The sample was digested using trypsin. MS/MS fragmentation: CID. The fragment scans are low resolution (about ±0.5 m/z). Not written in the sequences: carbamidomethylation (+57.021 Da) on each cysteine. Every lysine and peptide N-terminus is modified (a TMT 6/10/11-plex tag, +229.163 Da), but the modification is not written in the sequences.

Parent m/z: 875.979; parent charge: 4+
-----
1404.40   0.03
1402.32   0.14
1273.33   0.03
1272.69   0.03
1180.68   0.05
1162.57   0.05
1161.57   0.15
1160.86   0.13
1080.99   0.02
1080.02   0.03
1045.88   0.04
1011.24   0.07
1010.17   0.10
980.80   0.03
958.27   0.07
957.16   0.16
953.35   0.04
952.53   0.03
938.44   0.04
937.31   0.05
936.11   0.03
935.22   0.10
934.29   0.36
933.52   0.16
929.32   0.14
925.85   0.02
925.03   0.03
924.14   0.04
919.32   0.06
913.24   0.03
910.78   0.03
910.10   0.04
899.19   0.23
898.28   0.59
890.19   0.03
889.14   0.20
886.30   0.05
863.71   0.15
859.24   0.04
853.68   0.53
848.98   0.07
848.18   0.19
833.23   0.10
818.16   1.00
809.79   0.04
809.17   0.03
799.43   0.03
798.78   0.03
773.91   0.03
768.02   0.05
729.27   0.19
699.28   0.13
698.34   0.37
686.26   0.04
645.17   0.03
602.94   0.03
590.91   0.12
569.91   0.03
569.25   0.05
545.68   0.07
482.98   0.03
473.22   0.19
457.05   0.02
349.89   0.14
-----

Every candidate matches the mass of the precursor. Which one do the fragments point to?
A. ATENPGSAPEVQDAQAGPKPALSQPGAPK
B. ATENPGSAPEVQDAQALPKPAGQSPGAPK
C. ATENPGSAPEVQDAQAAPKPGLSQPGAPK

(C)

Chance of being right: 99%
Fragment matches:
| m/z | ion |
|---|---|
| 818.16 | y12^2+ |
| 898.28 | b16^2+ |
| 853.68 | y13^2+ or b15-H2O^2+ |
| 698.34 | y5 |
| 934.29 | b17^2+ |
| 889.14 | y14^2+ |
| 473.22 | y2 |
| 957.16 | b8 |
| 1161.57 | b19^2+ |
| 929.32 | a8 |
| 1402.32 | b24^2+ |
| 349.89 | y5^2+ |
| 699.28 | y5 M+1 |
| 590.91 | y10^2+ |
| 958.27 | b8 M+1 |
| 1180.68 | y10 |
| 886.30 | b7 |
| 645.17 | b4 |
| 1272.69 | y21^2+ |
| 799.43 | b6 |
| 798.78 | b14^2+ |